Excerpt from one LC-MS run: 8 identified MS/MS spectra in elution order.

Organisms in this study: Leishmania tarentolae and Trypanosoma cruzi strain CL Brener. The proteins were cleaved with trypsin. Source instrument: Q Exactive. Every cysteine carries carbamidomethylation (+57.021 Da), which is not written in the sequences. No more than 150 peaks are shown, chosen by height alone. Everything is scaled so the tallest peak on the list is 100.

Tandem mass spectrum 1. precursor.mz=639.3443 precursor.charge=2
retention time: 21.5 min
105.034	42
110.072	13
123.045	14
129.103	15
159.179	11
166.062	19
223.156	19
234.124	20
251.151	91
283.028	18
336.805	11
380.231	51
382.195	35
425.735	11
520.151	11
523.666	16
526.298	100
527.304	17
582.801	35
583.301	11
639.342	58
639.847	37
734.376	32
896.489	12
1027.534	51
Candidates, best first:
#1 LHMNKQPPGKAG	0.90
Precursor mass error: +2.4 ppm
Matched intensity: 75%
Bonds covered: 4 of 11
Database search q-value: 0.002
Source protein: 40S ribosomal protein S30 (Tc00.1047053507019.83, Q4DA48)
Measured neutral mass: 1276.674 Da
Stretches of unproven order: N4-Q6, P7-G12
Assignments:
ion	m/z
imm. H	110.072
a_2	223.156
b_2	251.151
PPGK internal	380.231
b_3	382.195
y_6	526.298
y_6 isotope	527.304
y_11++	582.801
y_11++ isotope	583.301
precursor++	639.342
precursor++ isotope	639.847
b_6-H2O	734.376
y_9	896.489
y_10	1027.534

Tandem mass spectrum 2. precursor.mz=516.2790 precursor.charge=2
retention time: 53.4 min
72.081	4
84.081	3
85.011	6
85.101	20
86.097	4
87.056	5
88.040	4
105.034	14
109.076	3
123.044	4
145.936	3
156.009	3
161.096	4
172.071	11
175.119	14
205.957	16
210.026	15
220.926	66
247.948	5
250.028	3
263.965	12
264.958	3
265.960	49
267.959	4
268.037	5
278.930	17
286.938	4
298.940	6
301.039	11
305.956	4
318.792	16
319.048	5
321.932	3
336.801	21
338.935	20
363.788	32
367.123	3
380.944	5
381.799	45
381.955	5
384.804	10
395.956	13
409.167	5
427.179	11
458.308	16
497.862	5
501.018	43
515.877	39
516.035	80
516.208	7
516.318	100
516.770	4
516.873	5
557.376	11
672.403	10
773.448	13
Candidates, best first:
#1 NGSTDVALVR	0.90
Precursor mass error: +2.6 ppm
Matched intensity: 11%
Bonds covered: 6 of 9
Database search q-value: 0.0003
Source protein: oxoglutarate dehydrogenase (succinyl-transferring) (Tc00.1047053510717.30, Q4CTE8)
Measured neutral mass: 1030.543 Da
Stretches of unproven order: N1-G2, A7-V9
Assignments:
ion	m/z
imm. V	72.081
imm. L/I	86.097
a_1	87.056
imm. D	88.040
b_2	172.071
y_1	175.119
y_4	458.308
y_5	557.376
y_6	672.403
y_7	773.448

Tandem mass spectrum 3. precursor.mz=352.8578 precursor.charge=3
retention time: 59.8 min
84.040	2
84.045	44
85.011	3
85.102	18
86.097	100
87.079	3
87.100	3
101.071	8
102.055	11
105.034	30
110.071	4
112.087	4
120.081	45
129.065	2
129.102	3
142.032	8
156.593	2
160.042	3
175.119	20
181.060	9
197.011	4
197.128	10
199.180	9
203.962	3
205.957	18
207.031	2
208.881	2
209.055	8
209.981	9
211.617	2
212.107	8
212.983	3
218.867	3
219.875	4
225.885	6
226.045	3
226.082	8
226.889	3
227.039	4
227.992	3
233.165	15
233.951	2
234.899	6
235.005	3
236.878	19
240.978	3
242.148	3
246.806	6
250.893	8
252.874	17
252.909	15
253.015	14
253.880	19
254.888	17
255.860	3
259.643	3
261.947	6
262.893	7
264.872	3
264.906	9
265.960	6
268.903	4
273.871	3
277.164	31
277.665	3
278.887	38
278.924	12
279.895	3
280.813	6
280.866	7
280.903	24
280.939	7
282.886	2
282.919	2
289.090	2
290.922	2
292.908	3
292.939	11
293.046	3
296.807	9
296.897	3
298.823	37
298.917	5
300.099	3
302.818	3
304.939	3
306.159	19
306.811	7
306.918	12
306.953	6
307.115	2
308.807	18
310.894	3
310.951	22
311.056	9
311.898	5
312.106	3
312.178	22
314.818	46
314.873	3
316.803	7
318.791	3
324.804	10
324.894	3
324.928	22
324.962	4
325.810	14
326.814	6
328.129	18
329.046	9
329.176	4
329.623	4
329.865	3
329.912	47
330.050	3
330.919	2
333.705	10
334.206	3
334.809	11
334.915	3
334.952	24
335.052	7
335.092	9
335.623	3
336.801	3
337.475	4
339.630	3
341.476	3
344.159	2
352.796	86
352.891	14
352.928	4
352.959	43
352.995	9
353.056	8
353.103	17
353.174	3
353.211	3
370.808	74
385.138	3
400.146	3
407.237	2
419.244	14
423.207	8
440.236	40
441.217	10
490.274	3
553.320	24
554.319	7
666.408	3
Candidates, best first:
#1 ENFLIQHR	0.98
Precursor mass error: +0.3 ppm
Matched intensity: 25%
Bonds covered: 6 of 7
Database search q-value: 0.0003
Measured neutral mass: 1055.552 Da
Stretches of unproven order: E1-N2
Assignments:
ion	m/z
imm. E-H2O	84.045
imm. L/I	86.097
imm. L/I isotope	87.100
imm. Q	101.071
a_1	102.055
imm. H	110.071
imm. R-NH3	112.087
imm. F	120.081
y_2++	156.593
y_1	175.119
y_3-NH3++	212.107
b_2-H2O	226.082
y_4++	277.164
y_4++ isotope	277.665
y_2	312.178
y_5++	333.705
y_5++ isotope	334.206
y_6++	407.237
y_3-NH3	423.207
y_3	440.236
y_4	553.320
y_4 isotope	554.319
y_5	666.408

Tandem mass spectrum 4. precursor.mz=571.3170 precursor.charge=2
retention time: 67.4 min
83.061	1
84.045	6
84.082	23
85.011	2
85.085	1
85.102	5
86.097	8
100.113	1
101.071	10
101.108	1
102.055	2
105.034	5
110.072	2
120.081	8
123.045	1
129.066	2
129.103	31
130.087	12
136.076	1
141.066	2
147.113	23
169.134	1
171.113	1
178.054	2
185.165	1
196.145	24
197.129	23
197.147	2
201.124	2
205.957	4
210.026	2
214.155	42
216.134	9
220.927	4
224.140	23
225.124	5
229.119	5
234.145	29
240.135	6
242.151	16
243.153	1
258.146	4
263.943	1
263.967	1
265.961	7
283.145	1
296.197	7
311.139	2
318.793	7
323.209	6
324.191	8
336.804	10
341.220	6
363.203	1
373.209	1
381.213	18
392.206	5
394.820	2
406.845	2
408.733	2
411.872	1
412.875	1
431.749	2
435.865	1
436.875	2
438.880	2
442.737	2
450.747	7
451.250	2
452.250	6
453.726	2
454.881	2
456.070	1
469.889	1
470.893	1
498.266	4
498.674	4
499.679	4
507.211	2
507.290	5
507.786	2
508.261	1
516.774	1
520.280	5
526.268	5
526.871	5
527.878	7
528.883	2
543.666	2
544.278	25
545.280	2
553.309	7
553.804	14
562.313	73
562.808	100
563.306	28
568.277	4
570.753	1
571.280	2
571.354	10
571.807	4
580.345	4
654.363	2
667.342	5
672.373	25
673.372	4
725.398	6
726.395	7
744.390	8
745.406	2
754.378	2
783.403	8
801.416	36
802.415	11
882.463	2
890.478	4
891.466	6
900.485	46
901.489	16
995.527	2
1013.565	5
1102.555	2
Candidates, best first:
#1 QLVEKYFSK	0.99
Precursor mass error: +1.3 ppm
Matched intensity: 76%
Bonds covered: 8 of 8
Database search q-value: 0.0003
Measured neutral mass: 1140.619 Da
Stretches of unproven order: none
Assignments:
ion	m/z
imm. E-H2O	84.045
imm. K-NH3	84.082
imm. K-NH3 isotope	85.085
imm. L/I	86.097
a_1	101.071
imm. K	101.108
imm. E	102.055
imm. F	120.081
y_1-H2O	129.103
y_1-NH3	130.087
imm. Y	136.076
y_1	147.113
VE-CO internal	201.124
a_2	214.155
y_2-H2O	216.134
b_2-H2O	224.140
b_2-NH3	225.124
VE internal	229.119
y_2	234.145
EK-H2O internal	240.135
b_2	242.151
b_2 isotope	243.153
EK internal	258.146
YF-CO internal	283.145
YF internal	311.139
b_3-H2O	323.209
b_3-NH3	324.191
b_3	341.220
y_3-H2O	363.203
y_3	381.213
y_6-H2O++	392.206
y_7++	450.747
y_7++ isotope	451.250
b_4-H2O	452.250
b_8++	498.266
y_8++	507.290
VEKY internal	520.280
y_4-H2O	526.268
y_4	544.278
y_4 isotope	545.280
precursor-H2O++	562.313
precursor-NH3++	562.808
precursor-NH3++ isotope	563.306
EKYF internal	568.277
b_5-H2O	580.345
y_5-H2O	654.363
y_5	672.373
y_5 isotope	673.372
b_6-NH3	744.390
y_6-H2O	783.403
y_6	801.416
y_6 isotope	802.415
b_7-H2O	890.478
b_7-NH3	891.466
y_7	900.485
y_7 isotope	901.489
b_8	995.527
y_8	1013.565

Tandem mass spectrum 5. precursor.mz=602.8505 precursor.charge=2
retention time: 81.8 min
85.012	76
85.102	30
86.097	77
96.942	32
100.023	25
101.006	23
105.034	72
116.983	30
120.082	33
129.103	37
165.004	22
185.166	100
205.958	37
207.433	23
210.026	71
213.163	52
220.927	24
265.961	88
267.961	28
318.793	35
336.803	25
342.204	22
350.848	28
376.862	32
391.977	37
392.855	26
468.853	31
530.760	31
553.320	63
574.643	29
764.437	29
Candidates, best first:
#1 VLEVVKNFEK	0.90
Precursor mass error: +0.1 ppm
Matched intensity: 33%
Bonds covered: 4 of 9
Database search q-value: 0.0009
Measured neutral mass: 1203.686 Da
Stretches of unproven order: V5-K10
Assignments:
ion	m/z
imm. L/I	86.097
imm. F	120.082
y_1-H2O	129.103
a_2	185.166
b_2	213.163
b_3	342.204
y_9++	553.320
y_6	764.437

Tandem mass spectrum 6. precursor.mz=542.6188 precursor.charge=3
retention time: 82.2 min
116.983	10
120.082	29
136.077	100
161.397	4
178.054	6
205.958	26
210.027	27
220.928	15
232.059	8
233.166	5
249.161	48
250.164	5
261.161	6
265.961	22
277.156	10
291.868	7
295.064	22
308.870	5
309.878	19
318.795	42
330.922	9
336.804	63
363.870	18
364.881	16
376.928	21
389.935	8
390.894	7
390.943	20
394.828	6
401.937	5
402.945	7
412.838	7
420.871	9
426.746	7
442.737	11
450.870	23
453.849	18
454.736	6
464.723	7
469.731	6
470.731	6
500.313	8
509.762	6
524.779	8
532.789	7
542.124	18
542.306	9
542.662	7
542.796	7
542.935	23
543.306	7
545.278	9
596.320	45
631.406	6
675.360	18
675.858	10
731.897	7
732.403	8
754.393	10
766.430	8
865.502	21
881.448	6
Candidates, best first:
#1 YLFLAHDAVPNTHK	0.99
Precursor mass error: -1.0 ppm
Matched intensity: 33%
Bonds covered: 7 of 13
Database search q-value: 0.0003
Source protein: Putative 40S ribosomal protein S10 (C3747_73g57, A0A2V2WNH6)
Measured neutral mass: 1624.835 Da
Stretches of unproven order: F3-L4, A8-V9, P10-K14
Assignments:
ion	m/z
imm. F	120.082
imm. Y	136.077
a_2	249.161
a_2 isotope	250.164
b_2	277.156
y_9++	509.762
y_10++	545.278
y_5	596.320
y_12++	675.360
y_12++ isotope	675.858
y_13++	731.897
y_13++ isotope	732.403
y_7	766.430
y_8	881.448

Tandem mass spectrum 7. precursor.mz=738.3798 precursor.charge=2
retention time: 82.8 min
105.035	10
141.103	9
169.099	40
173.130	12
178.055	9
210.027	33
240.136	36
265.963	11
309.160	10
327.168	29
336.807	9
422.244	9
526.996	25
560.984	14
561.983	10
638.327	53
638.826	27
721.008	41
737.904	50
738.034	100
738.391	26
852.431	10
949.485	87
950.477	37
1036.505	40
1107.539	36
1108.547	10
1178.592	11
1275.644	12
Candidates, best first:
#1 SLPAASPSFESQVR	0.90
Precursor mass error: +2.3 ppm
Matched intensity: 41%
Bonds covered: 4 of 13
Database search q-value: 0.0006
Measured neutral mass: 1474.745 Da
Stretches of unproven order: S1-L2, A4-S6, S8-R14
Assignments:
ion	m/z
PA-CO internal	141.103
PA internal	169.099
a_2	173.130
PAA internal	240.136
PAAS internal	327.168
b_5-H2O	422.244
y_12++	638.327
y_12++ isotope	638.826
y_7	852.431
y_8	949.485
y_11	1178.592
y_12	1275.644

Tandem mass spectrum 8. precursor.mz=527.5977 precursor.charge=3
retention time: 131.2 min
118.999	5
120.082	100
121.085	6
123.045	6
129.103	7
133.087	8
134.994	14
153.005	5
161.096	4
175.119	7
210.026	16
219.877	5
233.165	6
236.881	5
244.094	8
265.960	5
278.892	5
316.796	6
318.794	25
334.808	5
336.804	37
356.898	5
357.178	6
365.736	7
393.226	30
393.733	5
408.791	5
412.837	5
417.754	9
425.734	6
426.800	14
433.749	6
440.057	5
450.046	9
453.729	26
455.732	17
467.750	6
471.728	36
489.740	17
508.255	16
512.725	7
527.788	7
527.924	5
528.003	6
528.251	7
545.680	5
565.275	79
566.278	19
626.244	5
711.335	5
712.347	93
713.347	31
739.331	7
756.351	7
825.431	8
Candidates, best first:
#1 LGNEVDGAIFGDAFR	0.90
Precursor mass error: +5.2 ppm
Matched intensity: 52%
Bonds covered: 6 of 14
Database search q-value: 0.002
Measured neutral mass: 1579.771 Da
Stretches of unproven order: L1-A8, A13-F14
Assignments:
ion	m/z
imm. F	120.082
imm. F isotope	121.085
y_1	175.119
NE internal	244.094
DGAI internal	357.178
y_3	393.226
y_4	508.255
y_5	565.275
y_5 isotope	566.278
y_6	712.347
y_6 isotope	713.347
b_8-NH3	739.331
b_8	756.351
y_7	825.431